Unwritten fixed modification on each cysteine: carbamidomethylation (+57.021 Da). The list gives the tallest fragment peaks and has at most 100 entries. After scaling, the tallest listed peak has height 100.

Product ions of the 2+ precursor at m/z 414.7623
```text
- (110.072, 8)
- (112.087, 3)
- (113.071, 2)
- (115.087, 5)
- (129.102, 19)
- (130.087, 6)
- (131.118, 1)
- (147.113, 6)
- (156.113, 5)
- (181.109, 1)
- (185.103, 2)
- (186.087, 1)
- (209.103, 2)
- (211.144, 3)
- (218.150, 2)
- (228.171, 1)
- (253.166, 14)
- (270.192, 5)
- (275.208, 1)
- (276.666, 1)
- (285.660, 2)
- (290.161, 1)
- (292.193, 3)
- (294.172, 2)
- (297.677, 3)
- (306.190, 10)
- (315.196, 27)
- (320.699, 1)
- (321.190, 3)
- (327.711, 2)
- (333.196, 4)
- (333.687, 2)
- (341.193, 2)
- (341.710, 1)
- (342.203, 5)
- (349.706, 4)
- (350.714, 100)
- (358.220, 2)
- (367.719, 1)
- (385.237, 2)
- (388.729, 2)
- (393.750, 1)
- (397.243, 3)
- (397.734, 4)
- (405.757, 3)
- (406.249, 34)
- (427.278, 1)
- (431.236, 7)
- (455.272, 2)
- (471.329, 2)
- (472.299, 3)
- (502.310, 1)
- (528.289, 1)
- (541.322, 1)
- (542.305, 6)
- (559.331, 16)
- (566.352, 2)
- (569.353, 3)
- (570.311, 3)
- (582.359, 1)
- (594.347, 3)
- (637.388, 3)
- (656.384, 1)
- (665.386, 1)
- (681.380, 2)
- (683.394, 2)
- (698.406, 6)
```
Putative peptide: LRGQRAK
Probability correct: 90%
Mods: none
Monoisotopic mass: 827.5090 Da
Matched intensity: 40%
Bond coverage: 6 of 6
Neutral mass: 827.510 Da
Order not shown by the fragments: none
Explained peaks:
- p-NH3^2, 406.249
- y1-H2O, 129.102
- y5, 559.331
- b2-NH3, 253.166
- b5^2, 306.190
- y1-NH3, 130.087
- y1, 147.113
- y5-NH3, 542.305
- y6-NH3, 698.406
- b2, 270.192
- y6-NH3^2, 349.706
- b6-NH3^2, 333.196
- b5-NH3, 594.347
- p-H2O^2, 405.757
- b5-NH3^2, 297.677
- immonium R-NH3, 112.087
- b4, 455.272
- y6^2, 358.220
- y2, 218.150
- b6^2, 341.710
- b6-NH3, 665.386
- a4, 427.278
- y4, 502.310

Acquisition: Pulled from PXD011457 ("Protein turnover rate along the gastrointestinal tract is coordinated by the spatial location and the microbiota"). The sample was prepared from Mus musculus. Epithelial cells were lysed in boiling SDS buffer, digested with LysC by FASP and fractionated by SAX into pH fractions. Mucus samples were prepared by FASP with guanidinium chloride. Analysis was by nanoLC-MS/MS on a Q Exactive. Sample conditions: fraction: SAX fraction pH 11. Frag. method: HCD.